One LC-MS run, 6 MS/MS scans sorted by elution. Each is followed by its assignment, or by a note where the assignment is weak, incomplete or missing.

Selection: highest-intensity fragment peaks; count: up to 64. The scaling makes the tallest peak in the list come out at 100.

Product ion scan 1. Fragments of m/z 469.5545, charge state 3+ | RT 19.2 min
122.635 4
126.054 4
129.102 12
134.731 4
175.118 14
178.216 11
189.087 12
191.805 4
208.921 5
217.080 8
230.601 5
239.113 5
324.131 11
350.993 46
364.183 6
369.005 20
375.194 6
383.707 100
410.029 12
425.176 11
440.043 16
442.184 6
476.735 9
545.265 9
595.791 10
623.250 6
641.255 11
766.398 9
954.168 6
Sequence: SETHADPHNSRR 90%
Fragment ions: [(175.118, "y1"), (189.087, "a2"), (217.080, "b2"), (239.113, "int(TH)"), (324.131, "int(HAD)"), (375.194, "y6-NH3(2+)"), (383.707, "y6(2+)"), (425.176, "int(THAD)"), (476.735, "y8(2+)"), (545.265, "y9(2+)"), (595.791, "y10(2+)"), (623.250, "b6-H2O"), (641.255, "b6"), (766.398, "y6")]

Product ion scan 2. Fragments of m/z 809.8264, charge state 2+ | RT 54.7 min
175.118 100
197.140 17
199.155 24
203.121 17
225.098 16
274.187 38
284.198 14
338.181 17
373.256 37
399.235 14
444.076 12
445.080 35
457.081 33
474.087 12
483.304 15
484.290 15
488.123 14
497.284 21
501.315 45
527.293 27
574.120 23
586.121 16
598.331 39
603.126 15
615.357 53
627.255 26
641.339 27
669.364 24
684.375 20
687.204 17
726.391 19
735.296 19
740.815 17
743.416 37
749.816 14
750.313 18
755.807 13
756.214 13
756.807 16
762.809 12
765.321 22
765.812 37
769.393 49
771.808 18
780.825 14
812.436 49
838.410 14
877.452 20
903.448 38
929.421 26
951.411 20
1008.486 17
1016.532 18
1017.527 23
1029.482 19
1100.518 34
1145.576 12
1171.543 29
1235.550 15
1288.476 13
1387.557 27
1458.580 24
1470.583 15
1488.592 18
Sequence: GSFEELC(cam)QNQVVR and an iron(III) ion in place of three protons (+52.911 Da), position not fixed by the fragments 90%
Fragment ions: [(175.118, "y1"), (274.187, "y2"), (373.256, "y3"), (474.087, "b4"), (483.304, "y4-H2O"), (484.290, "y4-NH3"), (501.315, "y4"), (598.331, "y5-NH3"), (603.126, "b5"), (615.357, "y5"), (726.391, "y6-NH3"), (743.416, "y6"), (903.448, "y7"), (1016.532, "y8"), (1145.576, "y9")]

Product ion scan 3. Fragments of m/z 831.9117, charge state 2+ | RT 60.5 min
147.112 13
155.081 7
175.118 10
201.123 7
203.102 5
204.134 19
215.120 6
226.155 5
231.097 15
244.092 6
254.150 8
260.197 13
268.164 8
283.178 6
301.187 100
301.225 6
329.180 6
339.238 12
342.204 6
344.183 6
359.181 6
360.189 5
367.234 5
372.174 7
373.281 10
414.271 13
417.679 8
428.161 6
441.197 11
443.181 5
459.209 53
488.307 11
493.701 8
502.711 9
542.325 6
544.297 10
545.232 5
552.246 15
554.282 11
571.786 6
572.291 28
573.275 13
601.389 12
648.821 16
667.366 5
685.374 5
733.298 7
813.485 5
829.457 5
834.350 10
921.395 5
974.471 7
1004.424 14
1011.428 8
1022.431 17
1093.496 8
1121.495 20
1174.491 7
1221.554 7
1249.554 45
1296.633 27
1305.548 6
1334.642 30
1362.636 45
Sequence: M(ox)LS(-h2o)SGVC(cam)TSTVQLPGK 35%; else M(ox)LSS(-h2o)GVC(cam)TSTVQLPGK 35%; else M(ox)LSSGVC(cam)T(-h2o)STVQLPGK 10%; else M(ox)LSSGVC(cam)TST(-h2o)VQLPGK 5%
Same sequence; the site is what is uncertain.
Fragment ions, taking the likeliest candidate: [(147.112, "y1"), (204.134, "y2"), (268.164, "int(LPG)"), (283.178, "y3-H2O"), (301.187, "y3"), (329.180, "int(TVQ)"), (414.271, "y4"), (542.325, "y5"), (573.275, "b6"), (733.298, "b7"), (834.350, "b8"), (1004.424, "b10-H2O"), (1022.431, "b10"), (1093.496, "a11"), (1121.495, "b11"), (1221.554, "a12"), (1249.554, "b12"), (1334.642, "a13"), (1362.636, "b13")]

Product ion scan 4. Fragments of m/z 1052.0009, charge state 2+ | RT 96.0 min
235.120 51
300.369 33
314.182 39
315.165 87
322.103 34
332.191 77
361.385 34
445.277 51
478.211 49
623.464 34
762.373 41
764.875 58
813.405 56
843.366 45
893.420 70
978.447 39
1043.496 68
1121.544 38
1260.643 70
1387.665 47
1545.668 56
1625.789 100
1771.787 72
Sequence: FGIC(cam)PHMTEDNKDLIQGK 90%
Fragment ions: [(235.120, "int(PH)"), (314.182, "y3-H2O"), (315.165, "y3-NH3"), (332.191, "y3"), (445.277, "y4"), (478.211, "b4"), (764.875, "y13(2+)"), (813.405, "y14(2+)"), (843.366, "b7"), (893.420, "y15(2+)"), (1043.496, "parent-NH3(2+)"), (1260.643, "y11"), (1545.668, "b13"), (1625.789, "y14"), (1771.787, "b15")]

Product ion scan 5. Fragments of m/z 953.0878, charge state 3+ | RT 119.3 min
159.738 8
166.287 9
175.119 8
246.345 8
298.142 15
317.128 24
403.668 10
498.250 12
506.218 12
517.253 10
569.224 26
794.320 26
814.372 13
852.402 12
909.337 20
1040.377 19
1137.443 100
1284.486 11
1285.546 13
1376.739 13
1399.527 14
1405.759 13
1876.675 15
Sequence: GVC(cam)ISP(ox)EAIVTADGADFPMDSSNGNC(cam)R with an M+1 precursor 90%
Fragment ions: [(175.119, "y1"), (317.128, "b3"), (506.218, "y4"), (517.253, "b5"), (569.224, "y10(2+)"), (794.320, "y7"), (909.337, "y8"), (1040.377, "y9"), (1137.443, "y10"), (1284.486, "y11"), (1399.527, "y12")]

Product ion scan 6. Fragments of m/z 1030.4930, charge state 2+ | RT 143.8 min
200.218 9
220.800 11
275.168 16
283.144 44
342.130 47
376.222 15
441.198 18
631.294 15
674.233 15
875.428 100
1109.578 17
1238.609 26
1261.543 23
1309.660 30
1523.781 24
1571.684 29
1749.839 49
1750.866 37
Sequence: FYPEDVAEELIQDITQK with a sodium ion in place of a proton (+21.982 Da); the site is not settled 90%
Fragment ions: [(275.168, "y2"), (283.144, "a2"), (342.130, "int(PED)"), (376.222, "y3"), (441.198, "int(PEDV)"), (875.428, "y15(2+)"), (1109.578, "y9"), (1238.609, "y10"), (1309.660, "y11"), (1523.781, "y13"), (1571.684, "b13"), (1749.839, "y15")]

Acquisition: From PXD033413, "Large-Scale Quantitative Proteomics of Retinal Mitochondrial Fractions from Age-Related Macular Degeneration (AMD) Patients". The material is from Homo sapiens. Sample details: material: retinal pigment epithelium, organelle-enriched fraction; clinical group: early AMD (Minnesota Grading System stage 2). Proteins were subjected to digestion with trypsin. Mass spectrometer used: Orbitrap Fusion Lumos.